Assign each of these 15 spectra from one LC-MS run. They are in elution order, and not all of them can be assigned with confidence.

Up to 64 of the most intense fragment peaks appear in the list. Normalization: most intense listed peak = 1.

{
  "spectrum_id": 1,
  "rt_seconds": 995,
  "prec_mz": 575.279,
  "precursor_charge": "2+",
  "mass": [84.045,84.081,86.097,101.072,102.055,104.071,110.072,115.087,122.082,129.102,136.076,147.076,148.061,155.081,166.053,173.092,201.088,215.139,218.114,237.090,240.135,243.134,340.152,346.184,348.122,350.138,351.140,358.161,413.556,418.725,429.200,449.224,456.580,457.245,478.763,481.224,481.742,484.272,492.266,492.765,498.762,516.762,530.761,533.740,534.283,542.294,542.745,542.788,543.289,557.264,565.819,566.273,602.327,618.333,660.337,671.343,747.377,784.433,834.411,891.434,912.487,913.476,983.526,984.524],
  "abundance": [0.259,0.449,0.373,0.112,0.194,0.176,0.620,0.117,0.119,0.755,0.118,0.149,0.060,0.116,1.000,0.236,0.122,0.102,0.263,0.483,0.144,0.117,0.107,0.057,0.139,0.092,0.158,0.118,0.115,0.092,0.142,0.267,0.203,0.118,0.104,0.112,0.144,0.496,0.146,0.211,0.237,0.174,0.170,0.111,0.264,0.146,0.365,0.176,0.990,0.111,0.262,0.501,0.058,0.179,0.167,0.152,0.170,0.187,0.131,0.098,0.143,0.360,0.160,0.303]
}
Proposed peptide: REQKEIEAM(ox) (0.90)
Modifications: oxidation on M9; Calculated monoisotopic mass: 1148.5496 Da; Protein's organism: Homo sapiens; Order taken from the database: R1-K4
Fragment assignments:
  166.053 y1
  566.273 precursor-H2O++
  237.090 y2
  84.081 immonium K-NH3
  86.097 immonium L/I
  913.476 b7
  984.524 b8
  84.045 immonium E-H2O
  173.092 y2-CH4SO
  492.765 b8++
  102.055 immonium E
  784.433 b6
  671.343 b5
  542.294 b4
  348.122 y3-H2O
  457.245 b7++
  101.072 immonium Q

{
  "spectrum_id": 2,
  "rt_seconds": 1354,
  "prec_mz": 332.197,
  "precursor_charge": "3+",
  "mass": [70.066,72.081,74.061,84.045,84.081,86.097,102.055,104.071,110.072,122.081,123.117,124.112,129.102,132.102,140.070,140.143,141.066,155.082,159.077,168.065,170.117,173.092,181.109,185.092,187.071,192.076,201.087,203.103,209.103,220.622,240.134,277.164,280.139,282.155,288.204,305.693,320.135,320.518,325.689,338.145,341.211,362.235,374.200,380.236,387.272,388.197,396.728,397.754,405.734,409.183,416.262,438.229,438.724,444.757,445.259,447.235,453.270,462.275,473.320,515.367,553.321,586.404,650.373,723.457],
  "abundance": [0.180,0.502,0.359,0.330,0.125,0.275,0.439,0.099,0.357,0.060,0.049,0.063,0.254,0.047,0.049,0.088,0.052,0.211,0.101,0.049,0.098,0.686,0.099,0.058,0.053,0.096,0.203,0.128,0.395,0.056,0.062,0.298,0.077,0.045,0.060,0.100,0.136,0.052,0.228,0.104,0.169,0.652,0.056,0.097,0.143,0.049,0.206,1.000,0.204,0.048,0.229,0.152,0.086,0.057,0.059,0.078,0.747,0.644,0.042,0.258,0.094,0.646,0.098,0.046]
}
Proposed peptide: AEAHAKVRL (0.99)
Modifications: none; Calculated monoisotopic mass: 993.5720 Da; Protein's organism: Homo sapiens; Order taken from the database: none
Fragment assignments:
  397.754 y7++
  453.270 y8-H2O++
  173.092 a2
  362.235 y6++
  586.404 y5
  462.275 y8++
  72.081 immonium V
  102.055 immonium E
  209.103 int AH
  110.072 immonium H
  84.045 immonium E-H2O
  86.097 immonium L/I
  515.367 y4
  201.087 b2
  387.272 y3
  320.135 int EAH-H2O
  84.081 immonium K-NH3
  338.145 int EAH
  181.109 int AH-CO
  280.139 int AHA
  288.204 y2
  409.183 b4
  132.102 y1
  723.457 y6

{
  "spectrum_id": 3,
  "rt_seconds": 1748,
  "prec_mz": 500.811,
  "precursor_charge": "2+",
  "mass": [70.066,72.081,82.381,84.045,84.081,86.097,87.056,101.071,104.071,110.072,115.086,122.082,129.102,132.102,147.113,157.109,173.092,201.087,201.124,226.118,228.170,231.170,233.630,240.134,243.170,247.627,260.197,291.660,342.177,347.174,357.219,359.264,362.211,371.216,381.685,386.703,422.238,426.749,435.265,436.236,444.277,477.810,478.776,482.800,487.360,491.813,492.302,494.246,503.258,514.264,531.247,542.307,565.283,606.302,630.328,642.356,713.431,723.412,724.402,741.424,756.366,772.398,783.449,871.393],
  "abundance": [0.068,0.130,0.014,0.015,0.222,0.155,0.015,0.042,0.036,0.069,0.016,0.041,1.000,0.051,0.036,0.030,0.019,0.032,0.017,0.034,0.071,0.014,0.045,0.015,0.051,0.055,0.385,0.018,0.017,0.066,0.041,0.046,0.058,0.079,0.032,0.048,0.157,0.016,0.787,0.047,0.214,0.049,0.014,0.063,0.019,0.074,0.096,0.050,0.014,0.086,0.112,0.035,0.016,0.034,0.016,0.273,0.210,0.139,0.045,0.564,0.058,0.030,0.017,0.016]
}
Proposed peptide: REVEKVKL (0.99)
Modifications: none; Calculated monoisotopic mass: 999.6077 Da; Protein's organism: Homo sapiens; Order taken from the database: R1-E4
Fragment assignments:
  435.265 b7++
  741.424 b6
  260.197 y2
  642.356 b5
  84.081 immonium K-NH3
  713.431 a6
  86.097 immonium L/I
  723.412 b6-H2O
  72.081 immonium V
  492.302 precursor-NH3++
  514.264 b4
  371.216 b6++
  228.170 int KV
  362.211 b6-H2O++
  243.170 y2-NH3
  132.102 y1
  359.264 y3
  724.402 b6-NH3
  487.360 y4
  426.749 b7-NH3++
  84.045 immonium E-H2O

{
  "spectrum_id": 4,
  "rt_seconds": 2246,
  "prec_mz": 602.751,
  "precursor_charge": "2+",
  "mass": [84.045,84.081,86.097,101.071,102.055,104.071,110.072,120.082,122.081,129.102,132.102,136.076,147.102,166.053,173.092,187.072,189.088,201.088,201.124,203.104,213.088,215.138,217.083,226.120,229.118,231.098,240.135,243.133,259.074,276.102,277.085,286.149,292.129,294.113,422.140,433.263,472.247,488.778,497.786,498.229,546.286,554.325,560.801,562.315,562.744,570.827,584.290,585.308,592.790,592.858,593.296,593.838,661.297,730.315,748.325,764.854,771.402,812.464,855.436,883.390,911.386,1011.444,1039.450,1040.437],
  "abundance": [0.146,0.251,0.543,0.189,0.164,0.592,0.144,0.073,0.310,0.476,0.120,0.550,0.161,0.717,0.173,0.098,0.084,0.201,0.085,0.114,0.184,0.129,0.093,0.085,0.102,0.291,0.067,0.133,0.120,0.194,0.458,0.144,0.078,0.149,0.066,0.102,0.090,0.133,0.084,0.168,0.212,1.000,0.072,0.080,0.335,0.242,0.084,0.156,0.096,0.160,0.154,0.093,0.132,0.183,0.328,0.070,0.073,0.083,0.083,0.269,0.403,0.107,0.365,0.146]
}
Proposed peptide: REPDYSYQM(ox) (0.99)
Modifications: oxidation on M9; Calculated monoisotopic mass: 1203.4866 Da; Protein's organism: Homo sapiens; Order taken from the database: R1-E2, P3-D4
Fragment assignments:
  166.053 y1
  136.076 immonium Y
  277.085 y2-NH3
  911.386 b7
  1039.450 b8
  748.325 b6
  883.390 a7
  276.102 y2-H2O
  101.071 immonium Q
  730.315 b6-H2O
  498.229 b4
  102.055 immonium E
  294.113 y2
  84.045 immonium E-H2O
  286.149 b2
  661.297 b5

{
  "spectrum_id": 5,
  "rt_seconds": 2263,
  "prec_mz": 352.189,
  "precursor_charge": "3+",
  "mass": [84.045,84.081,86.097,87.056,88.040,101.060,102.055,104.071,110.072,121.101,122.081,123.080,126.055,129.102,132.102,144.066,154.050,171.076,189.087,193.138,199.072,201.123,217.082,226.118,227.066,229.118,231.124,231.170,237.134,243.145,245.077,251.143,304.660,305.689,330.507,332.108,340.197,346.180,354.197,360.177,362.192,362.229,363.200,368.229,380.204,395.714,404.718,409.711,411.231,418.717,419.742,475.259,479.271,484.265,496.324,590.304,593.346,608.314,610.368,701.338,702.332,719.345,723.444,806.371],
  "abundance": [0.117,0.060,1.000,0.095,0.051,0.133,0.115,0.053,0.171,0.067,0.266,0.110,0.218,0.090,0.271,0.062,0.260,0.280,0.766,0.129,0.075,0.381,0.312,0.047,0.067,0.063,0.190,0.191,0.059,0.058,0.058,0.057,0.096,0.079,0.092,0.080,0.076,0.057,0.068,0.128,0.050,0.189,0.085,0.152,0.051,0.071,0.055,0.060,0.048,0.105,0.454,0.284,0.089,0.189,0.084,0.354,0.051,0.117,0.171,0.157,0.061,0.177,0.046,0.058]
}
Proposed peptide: SEDLNKHVL (0.99)
Modifications: none; Calculated monoisotopic mass: 1053.5455 Da; Protein's organism: Homo sapiens; Order taken from the database: none
Fragment assignments:
  86.097 immonium L/I
  189.087 a2
  419.742 y7++
  201.123 int DL-CO
  217.082 b2
  475.259 y8-H2O++
  132.102 y1
  231.170 y2
  362.229 y6++
  484.265 y8++
  110.072 immonium H
  610.368 y5
  368.229 y3
  84.045 immonium E-H2O
  102.055 immonium E
  87.056 immonium N
  479.271 int NKHV
  496.324 y4
  332.108 b3
  305.689 y5++
  199.072 b2-H2O
  227.066 int ED-H2O
  229.118 int DL
  84.081 immonium K-NH3
  237.134 int HV
  245.077 int ED
  806.371 b7-H2O
  243.145 int NK
  593.346 y5-NH3
  88.040 immonium D
  380.204 int NKH
  411.231 y7-NH3++
  723.444 y6

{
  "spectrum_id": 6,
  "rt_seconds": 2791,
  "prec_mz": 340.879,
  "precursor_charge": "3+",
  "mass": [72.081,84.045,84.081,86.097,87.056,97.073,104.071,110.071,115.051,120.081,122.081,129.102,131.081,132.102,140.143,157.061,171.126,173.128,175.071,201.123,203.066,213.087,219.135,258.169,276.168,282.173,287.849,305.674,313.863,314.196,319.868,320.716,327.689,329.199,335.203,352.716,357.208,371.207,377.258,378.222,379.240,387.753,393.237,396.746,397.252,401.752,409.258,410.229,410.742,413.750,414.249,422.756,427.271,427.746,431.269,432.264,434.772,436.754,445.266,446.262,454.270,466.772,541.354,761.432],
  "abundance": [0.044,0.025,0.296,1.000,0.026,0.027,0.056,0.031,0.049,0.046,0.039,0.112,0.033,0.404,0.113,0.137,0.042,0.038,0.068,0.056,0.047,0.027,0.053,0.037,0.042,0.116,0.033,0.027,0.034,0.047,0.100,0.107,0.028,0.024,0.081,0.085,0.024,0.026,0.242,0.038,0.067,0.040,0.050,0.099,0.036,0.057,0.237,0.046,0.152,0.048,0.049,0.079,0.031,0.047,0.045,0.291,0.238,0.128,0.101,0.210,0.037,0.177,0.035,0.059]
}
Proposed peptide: KERKFLSL (0.85)
Modifications: none; Calculated monoisotopic mass: 1019.6128 Da; Protein's organism: Homo sapiens; Order taken from the database: K1-R3, K4-L6
Fragment assignments:
  86.097 immonium L/I
  132.102 y1
  84.081 immonium K-NH3
  436.754 b7-NH3++
  445.266 b7++
  335.203 precursor-NH3+++
  401.752 b6++
  201.123 y2-H2O
  219.135 y2
  393.237 b6-NH3++
  414.249 b3
  120.081 immonium F
  84.045 immonium E-H2O

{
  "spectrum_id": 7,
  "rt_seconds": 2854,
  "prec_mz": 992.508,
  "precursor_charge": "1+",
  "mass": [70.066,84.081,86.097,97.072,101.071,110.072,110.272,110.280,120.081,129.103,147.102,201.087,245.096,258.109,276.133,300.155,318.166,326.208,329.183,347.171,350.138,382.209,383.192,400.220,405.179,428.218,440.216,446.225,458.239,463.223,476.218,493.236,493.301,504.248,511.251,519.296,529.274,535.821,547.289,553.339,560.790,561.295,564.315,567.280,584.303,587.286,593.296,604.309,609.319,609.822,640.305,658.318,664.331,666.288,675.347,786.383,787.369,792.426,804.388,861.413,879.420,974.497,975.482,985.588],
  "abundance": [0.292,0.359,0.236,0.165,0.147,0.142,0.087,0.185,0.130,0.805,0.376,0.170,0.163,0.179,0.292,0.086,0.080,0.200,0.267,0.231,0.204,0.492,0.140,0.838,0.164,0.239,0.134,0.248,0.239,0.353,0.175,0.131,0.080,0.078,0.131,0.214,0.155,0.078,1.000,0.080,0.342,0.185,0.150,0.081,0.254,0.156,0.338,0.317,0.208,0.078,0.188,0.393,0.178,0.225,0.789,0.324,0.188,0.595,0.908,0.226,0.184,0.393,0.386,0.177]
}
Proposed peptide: AEKAFQEGI (0.99)
Modifications: none; Calculated monoisotopic mass: 991.4975 Da; Protein's organism: Homo sapiens; Order taken from the database: A1-E2
Fragment assignments:
  547.289 b5
  804.388 b7
  400.220 b4
  675.347 b6
  792.426 y7
  382.209 b4-H2O
  974.497 precursor-H2O
  658.318 b6-NH3
  975.482 precursor-NH3
  84.081 immonium K-NH3
  593.296 y5
  786.383 b7-H2O
  276.133 int FQ
  329.183 b3
  446.225 y4
  428.218 y4-H2O
  86.097 immonium L/I
  347.171 int AFQ
  861.413 b8
  519.296 a5
  787.369 b7-NH3
  258.109 int QE
  664.331 y6
  476.218 int AFQE
  201.087 b2
  405.179 int FQE
  529.274 b5-H2O
  101.071 immonium Q
  383.192 b4-NH3
  120.081 immonium F
  300.155 y3-H2O
  318.166 y3

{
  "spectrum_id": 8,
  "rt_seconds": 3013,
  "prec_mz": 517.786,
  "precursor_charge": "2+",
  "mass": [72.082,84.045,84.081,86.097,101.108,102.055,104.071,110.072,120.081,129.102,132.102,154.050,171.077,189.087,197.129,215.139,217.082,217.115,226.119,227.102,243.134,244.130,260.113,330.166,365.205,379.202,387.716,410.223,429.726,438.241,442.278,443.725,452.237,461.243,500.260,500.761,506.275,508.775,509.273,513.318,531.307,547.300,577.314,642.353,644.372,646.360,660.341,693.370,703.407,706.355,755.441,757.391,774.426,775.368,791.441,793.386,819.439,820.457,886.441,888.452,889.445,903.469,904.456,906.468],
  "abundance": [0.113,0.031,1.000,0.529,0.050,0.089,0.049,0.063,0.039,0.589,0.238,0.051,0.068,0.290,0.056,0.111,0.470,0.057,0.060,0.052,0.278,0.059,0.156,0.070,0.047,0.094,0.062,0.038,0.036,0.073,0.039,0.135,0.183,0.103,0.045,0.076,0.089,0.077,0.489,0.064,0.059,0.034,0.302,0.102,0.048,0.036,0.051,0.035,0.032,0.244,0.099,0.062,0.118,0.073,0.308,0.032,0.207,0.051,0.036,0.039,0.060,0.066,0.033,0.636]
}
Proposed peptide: KDFRVQEL (0.99)
Modifications: none; Calculated monoisotopic mass: 1033.5556 Da; Protein's organism: Homo sapiens; Order taken from the database: V5-Q6
Fragment assignments:
  84.081 immonium K-NH3
  906.468 y7
  86.097 immonium L/I
  509.273 precursor-NH3++
  791.441 y6
  243.134 y2-H2O
  132.102 y1
  452.237 b7++
  443.725 b7-NH3++
  774.426 b6
  72.082 immonium V
  379.202 b6-NH3++
  102.055 immonium E
  508.775 precursor-H2O++
  903.469 b7
  387.716 b6++
  226.119 b2-H2O
  889.445 y7-NH3
  531.307 int FRVQ
  244.130 b2
  227.102 b2-NH3
  101.108 a1
  644.372 y5
  888.452 y7-H2O
  120.081 immonium F
  886.441 b7-NH3
  547.300 b4
  84.045 immonium E-H2O
Likely also present: SELEAARM(ox)L (2+), giving b2 217.082, b3 330.166, y4 506.275, y5 577.314, y6 706.355, y7 819.439

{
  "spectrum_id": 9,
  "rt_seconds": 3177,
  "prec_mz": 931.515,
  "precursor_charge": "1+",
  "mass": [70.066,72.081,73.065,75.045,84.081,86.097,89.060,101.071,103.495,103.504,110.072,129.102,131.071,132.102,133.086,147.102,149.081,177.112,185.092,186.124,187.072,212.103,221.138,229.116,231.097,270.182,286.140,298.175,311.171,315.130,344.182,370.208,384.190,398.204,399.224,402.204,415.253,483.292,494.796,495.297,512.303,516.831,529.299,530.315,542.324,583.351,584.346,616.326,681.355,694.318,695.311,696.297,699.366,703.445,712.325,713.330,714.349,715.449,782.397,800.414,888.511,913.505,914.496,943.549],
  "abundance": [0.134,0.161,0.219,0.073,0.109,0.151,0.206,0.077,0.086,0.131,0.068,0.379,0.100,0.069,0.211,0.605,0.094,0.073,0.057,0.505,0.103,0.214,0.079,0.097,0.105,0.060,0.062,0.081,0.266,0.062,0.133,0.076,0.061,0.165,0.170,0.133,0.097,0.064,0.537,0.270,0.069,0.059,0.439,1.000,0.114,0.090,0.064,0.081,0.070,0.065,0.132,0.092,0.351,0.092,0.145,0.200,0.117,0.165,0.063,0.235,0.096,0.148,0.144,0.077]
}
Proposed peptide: SEGKPSLTL (0.75); alternatively SSVQLPSTL (0.15)
Fragment assignments (top candidate):
  530.315 y5
  699.366 b7
  800.414 b8
  399.224 int PSLT
  86.097 immonium L/I
  913.505 precursor-H2O
  914.496 precursor-NH3
  70.066 immonium P
  402.204 b4
  84.081 immonium K-NH3
  415.253 y4-H2O
  298.175 int PSL
  370.208 int GKPS
  681.355 b7-H2O
  132.102 y1
  512.303 y5-H2O
  782.397 b8-H2O
  384.190 b4-H2O

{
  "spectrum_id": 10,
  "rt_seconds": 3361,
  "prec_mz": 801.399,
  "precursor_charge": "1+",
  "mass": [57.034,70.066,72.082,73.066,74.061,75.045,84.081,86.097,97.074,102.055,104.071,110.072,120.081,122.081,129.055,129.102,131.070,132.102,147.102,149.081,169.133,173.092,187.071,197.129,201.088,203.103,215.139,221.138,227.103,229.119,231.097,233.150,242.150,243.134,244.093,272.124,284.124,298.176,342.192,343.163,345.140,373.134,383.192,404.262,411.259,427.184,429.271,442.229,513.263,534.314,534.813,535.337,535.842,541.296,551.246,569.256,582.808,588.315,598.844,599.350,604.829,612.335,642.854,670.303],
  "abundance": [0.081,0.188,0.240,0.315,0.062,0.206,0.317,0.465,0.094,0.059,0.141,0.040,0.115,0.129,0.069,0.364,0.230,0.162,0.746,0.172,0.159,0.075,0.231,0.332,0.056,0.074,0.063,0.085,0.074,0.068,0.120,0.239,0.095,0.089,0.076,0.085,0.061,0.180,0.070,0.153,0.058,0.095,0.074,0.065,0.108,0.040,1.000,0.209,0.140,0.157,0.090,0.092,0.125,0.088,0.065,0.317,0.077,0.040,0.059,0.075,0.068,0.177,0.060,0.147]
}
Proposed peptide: GEGEPVTL (0.99)
Modifications: none; Calculated monoisotopic mass: 800.3916 Da; Protein's organism: Homo sapiens; Order taken from the database: G1-E2, P5-V6
Fragment assignments:
  429.271 y4
  86.097 immonium L/I
  569.256 b6
  72.082 immonium V
  233.150 y2
  187.071 b2
  70.066 immonium P
  298.176 int PVT
  132.102 y1
  670.303 b7
  411.259 y4-H2O
  373.134 b4
  244.093 b3
  383.192 int GEPV
  551.246 b6-H2O
  215.139 y2-H2O
  74.061 immonium T
  284.124 int GEP
  102.055 immonium E
  345.140 a4

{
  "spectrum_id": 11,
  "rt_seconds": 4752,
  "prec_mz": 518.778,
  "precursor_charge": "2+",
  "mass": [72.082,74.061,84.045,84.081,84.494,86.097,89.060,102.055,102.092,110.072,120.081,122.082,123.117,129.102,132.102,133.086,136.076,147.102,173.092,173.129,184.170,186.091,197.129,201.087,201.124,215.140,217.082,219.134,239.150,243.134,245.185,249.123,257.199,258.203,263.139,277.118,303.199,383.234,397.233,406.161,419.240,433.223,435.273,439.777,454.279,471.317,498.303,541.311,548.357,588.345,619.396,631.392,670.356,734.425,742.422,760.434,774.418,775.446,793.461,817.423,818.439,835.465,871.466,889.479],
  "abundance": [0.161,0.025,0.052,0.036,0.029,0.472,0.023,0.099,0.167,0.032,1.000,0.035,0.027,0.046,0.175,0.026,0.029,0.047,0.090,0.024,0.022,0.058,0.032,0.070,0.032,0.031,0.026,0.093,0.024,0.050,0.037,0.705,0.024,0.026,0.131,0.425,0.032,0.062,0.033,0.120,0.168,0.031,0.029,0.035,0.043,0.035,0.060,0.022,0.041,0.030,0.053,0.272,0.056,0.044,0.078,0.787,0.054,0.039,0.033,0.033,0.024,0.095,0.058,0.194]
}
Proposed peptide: FEELVRPF (0.99)
Modifications: none; Calculated monoisotopic mass: 1035.5389 Da; Protein's organism: Homo sapiens; Order taken from the database: L4-V5
Fragment assignments:
  120.081 immonium F
  760.434 y6
  249.123 a2
  86.097 immonium L/I
  277.118 b2
  631.392 y5
  889.479 y7
  419.240 y3
  72.082 immonium V
  263.139 y2
  406.161 b3
  102.055 immonium E
  742.422 y6-H2O
  498.303 int ELVR
  871.466 b7
  774.418 b6
  84.045 immonium E-H2O
  243.134 int EL
  215.140 int EL-CO
Likely also present: AETDAIRFL (2+), giving y1 132.102, b2 201.087, y3 435.273, y4 548.357, y5 619.396, y7 835.465

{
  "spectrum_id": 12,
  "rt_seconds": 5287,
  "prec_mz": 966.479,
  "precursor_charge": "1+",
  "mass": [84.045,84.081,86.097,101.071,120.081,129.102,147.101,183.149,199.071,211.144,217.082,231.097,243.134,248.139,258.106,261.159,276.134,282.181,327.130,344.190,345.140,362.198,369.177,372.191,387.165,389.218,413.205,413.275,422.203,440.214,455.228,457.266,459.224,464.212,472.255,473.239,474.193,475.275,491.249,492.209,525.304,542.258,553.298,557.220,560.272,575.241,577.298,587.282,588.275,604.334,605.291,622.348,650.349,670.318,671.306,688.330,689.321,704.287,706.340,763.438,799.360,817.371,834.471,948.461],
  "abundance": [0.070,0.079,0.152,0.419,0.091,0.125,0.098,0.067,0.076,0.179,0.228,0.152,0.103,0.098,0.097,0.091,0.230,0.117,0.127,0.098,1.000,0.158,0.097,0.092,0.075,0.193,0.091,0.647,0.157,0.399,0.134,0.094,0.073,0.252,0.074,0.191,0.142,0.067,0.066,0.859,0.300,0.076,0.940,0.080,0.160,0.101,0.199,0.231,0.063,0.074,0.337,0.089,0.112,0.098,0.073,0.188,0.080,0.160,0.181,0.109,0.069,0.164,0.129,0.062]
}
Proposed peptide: SEQFLTEL (0.99)
Modifications: none; Calculated monoisotopic mass: 965.4706 Da; Protein's organism: Homo sapiens; Order taken from the database: S1-E2, E7-L8
Fragment assignments:
  345.140 b3
  492.209 b4
  101.071 immonium Q
  605.291 b5
  464.212 a4
  587.282 b5-H2O
  217.082 b2
  577.298 a5
  389.218 int QFL
  688.330 b6-H2O
  706.340 b6
  817.371 b7-H2O
  86.097 immonium L/I
  474.193 b4-H2O
  243.134 y2-H2O
  457.266 y4-H2O
  120.081 immonium F
  622.348 y5
  604.334 y5-H2O
  84.045 immonium E-H2O
  475.275 y4
  491.249 int FLTE
  948.461 precursor-H2O

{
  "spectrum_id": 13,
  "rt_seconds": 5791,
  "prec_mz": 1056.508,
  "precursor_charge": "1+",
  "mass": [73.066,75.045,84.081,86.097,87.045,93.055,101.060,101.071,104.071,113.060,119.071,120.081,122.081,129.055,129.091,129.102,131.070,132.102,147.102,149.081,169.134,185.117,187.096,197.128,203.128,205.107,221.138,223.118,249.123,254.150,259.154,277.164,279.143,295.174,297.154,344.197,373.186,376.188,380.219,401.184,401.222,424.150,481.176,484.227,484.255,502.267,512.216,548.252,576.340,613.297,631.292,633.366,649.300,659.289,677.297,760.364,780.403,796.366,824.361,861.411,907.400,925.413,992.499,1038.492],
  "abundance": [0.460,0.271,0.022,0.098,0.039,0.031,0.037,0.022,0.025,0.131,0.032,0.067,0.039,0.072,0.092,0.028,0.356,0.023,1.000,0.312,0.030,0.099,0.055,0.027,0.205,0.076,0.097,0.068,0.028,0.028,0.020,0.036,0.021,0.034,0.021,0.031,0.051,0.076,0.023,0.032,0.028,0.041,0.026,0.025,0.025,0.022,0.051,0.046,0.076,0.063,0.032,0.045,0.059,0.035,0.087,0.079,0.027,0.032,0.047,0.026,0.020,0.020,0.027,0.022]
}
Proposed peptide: FEM(ox)GPVFTL (0.90)
Modifications: oxidation on M3; Calculated monoisotopic mass: 1055.4998 Da; Protein's organism: Homo sapiens; Order taken from the database: F1-E2, P5-V6
Fragment assignments:
  86.097 immonium L/I
  677.297 b6
  760.364 b7-CH4SO
  576.340 y5
  120.081 immonium F
  613.297 b6-CH4SO
  649.300 a6
  824.361 b7
  633.366 y6
  424.150 b3
  659.289 b6-H2O
  796.366 a7
  249.123 a2
  780.403 y7
  861.411 b8-CH4SO
  481.176 b4
  380.219 y3
  132.102 y1
  1038.492 precursor-H2O
  925.413 b8
  907.400 b8-H2O

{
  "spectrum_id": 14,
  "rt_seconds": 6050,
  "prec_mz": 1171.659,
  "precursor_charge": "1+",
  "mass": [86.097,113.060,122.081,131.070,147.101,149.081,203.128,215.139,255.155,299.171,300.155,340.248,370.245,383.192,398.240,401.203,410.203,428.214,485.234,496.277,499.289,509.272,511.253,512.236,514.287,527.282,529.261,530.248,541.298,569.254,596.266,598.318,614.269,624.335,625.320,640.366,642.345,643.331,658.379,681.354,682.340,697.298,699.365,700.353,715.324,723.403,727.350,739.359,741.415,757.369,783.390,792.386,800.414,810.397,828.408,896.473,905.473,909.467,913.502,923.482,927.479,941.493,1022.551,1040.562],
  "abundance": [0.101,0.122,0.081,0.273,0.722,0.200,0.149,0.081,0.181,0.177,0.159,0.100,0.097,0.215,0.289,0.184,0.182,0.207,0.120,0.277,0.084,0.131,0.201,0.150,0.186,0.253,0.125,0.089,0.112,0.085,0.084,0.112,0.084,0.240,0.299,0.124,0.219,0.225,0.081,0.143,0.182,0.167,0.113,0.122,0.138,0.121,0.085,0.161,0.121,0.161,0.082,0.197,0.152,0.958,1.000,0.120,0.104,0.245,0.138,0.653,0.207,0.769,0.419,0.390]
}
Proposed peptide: GELTLEGGALVL (0.99)
Modifications: none; Calculated monoisotopic mass: 1170.6496 Da; Protein's organism: Homo sapiens; Order taken from the database: G1-L3
Fragment assignments:
  828.408 b9
  810.397 b9-H2O
  941.493 b10
  923.482 b10-H2O
  1022.551 b11-H2O
  1040.562 b11
  625.320 b6-H2O
  643.331 b6
  514.287 b5
  401.203 b4
  682.340 b7-H2O
  299.171 int GGAL
  757.369 b8
  739.359 b8-H2O
  300.155 b3
  800.414 a9
  913.502 a10
  640.366 y7-H2O
  700.353 b7
  86.097 immonium L/I
  215.139 int LT
  658.379 y7

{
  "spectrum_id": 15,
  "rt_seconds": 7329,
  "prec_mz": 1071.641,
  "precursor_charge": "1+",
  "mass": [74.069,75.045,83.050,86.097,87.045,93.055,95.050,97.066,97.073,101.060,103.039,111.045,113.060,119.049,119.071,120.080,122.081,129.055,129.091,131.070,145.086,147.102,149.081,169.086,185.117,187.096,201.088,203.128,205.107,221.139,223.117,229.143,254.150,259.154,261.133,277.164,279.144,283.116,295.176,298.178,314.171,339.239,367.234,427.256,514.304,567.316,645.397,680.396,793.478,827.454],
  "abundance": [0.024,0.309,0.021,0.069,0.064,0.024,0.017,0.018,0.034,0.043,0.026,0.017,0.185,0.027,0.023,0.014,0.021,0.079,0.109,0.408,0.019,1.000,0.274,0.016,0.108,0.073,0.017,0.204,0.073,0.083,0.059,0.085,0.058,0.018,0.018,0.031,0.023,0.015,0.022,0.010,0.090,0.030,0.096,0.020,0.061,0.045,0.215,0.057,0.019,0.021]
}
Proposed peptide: AEIIPGVLFI (0.90)
Modifications: none; Calculated monoisotopic mass: 1070.6376 Da; Protein's organism: Homo sapiens; Order taken from the database: A1-E2, P5-V7, F9-I10
Fragment assignments:
  645.397 y6
  314.171 b3
  86.097 immonium L/I
  680.396 b7
  427.256 b4
  793.478 b8
  201.088 b2
  120.080 immonium F

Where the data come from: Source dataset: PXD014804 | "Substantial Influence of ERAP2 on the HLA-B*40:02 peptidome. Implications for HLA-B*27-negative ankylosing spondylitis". The specimen is from Homo sapiens. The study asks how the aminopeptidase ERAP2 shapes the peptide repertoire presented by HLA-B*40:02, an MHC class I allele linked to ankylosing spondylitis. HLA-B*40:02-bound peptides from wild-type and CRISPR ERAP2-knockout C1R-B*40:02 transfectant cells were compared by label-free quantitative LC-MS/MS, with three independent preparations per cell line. Conditions of this sample: strain: HMy2.C1R transfected with HLA-B*40:02; material: B lymphoblastoid cells; extract: HLA class I-bound peptides (W6/32 immunoaffinity, acid elution). The analysis was done without digesting the sample with a protease. Mass spectrometer: Q Exactive. Fragmentation method: HCD.